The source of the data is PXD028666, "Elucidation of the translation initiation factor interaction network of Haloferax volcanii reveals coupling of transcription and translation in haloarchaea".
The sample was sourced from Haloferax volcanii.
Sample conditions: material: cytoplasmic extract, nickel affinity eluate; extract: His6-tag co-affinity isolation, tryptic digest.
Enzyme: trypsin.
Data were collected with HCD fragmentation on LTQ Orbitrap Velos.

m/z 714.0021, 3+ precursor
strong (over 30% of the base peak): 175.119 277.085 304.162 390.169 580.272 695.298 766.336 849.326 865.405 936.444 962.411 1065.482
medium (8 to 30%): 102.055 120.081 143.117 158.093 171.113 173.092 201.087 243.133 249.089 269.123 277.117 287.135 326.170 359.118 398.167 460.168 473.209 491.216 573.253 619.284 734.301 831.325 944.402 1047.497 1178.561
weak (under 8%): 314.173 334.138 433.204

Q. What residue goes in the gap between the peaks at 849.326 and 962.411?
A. Between the peaks lies a gap of 113.085, matching leucine or isoleucine (L/I), for which the residue mass is 113.084.

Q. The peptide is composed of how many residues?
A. 18 residues in total.

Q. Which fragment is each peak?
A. immonium E at 102.055; immonium F at 120.081; int AV-CO at 143.117; y1-NH3 at 158.093; int AV at 171.113; int EA-CO at 173.092; y1 at 175.119; int EA at 201.087; int EL at 243.133; a2 at 249.089; b2 at 277.085; int FE at 277.117; y2-NH3 at 287.135; y2 at 304.162; int LEA at 314.173; b3-CH4SO at 326.170; int ADF at 334.138; int QDD at 359.118; b3 at 390.169; y3 at 433.204; int TQDD at 460.168; b4-H2O at 473.209; b4 at 491.216; y4 at 580.272; y5 at 695.298; b6 at 734.301; y6 at 766.336; b7-H2O at 831.325; b7 at 849.326; y7 at 865.405; y8 at 936.444; b8-H2O at 944.402; b8 at 962.411; y9 at 1065.482; y10 at 1178.561

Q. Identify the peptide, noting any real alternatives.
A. {"M(+15.99)ELTQDDLLEAVADFEER": "90%"}

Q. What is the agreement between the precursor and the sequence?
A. m/z (calc) = 713.9965; error = +7.8 ppm.

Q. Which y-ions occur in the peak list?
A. y1, y2, y3, y4, y5, y6, y7, y8, y9 and y10.

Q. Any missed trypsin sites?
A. No, none.